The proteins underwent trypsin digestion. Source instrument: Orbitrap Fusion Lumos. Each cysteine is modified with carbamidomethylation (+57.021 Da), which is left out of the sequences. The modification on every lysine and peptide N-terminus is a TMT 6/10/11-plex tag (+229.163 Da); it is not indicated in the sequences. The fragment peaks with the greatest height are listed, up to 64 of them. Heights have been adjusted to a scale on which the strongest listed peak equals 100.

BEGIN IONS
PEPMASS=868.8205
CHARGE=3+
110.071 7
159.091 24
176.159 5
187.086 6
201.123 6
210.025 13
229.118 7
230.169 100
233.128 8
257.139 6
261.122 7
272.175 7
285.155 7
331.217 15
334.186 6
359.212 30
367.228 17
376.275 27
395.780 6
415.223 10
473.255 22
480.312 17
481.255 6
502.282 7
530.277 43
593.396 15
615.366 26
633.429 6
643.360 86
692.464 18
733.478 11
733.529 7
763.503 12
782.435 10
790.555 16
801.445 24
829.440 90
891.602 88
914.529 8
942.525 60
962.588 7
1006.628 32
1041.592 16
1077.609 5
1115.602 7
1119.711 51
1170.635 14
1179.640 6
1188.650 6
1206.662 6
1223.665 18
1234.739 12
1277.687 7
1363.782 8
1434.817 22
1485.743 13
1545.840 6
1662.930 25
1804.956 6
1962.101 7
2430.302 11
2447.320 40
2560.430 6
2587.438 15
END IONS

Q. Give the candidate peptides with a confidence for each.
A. ENGLWIVEAEDIDTGKK
Reliability: firm, 99%

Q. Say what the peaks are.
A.
- Imm-W, 159.09
- int. VE-CO, 201.12
- int. VE, 229.12
- cleaved tag, 230.17
- int. NGL, 285.16
- a1, 331.22
- b1, 359.21
- y1, 376.28
- y3++, 395.78
- b2, 473.26
- a3, 502.28
- b3, 530.28
- a4, 615.37
- b4, 643.36
- y2, 733.53
- y10++, 782.44
- y3, 790.56
- a5, 801.45
- b5, 829.44
- y4, 891.60
- a6, 914.53
- b6, 942.53
- y5, 1006.63
- b7, 1041.59
- y6, 1119.71
- b8, 1170.64
- b9-H2O, 1223.67
- y7, 1234.74
- y8, 1363.78
- y9, 1434.82
- b11, 1485.74
- y10-H2O, 1545.84
- y11, 1662.93
- y13, 1962.10